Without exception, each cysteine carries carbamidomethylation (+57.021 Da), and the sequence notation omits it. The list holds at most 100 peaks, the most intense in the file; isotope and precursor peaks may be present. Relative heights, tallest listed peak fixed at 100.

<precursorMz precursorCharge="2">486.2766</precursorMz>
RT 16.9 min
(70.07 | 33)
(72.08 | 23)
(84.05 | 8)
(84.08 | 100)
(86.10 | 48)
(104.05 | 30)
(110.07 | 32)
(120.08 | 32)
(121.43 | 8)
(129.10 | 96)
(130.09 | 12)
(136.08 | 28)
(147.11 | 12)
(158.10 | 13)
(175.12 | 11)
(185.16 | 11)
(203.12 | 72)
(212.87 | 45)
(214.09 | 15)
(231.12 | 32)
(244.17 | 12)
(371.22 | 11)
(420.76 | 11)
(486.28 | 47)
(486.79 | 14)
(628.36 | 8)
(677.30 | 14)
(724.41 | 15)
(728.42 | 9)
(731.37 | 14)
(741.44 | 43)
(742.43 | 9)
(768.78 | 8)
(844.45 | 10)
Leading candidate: MVLNRNPK
ID confidence: confident, 98%
Competing matches: none found
Modified residues: none; Precursor mass error: +0.4 ppm; Share of listed intensity explained: 62%; Observed mass: 970.539 Da
Ions assigned:
y1 +K: 147.11
y2 +P: 244.17
y6: 741.44
y6++: 371.22
y7++ +V: 420.76
b2 +MV: 231.12
y1-H2O: 129.10
y1-NH3: 130.09
y6-NH3: 724.41
a2: 203.12
imm. P: 70.07
imm. V: 72.08
imm. K-NH3: 84.08
imm. L/I: 86.10
imm. M: 104.05

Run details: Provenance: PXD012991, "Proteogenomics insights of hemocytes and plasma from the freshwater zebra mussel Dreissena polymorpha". Species sampled: Dreissena polymorpha. Enzyme: trypsin. Measurements were performed with Q Exactive as the instrument.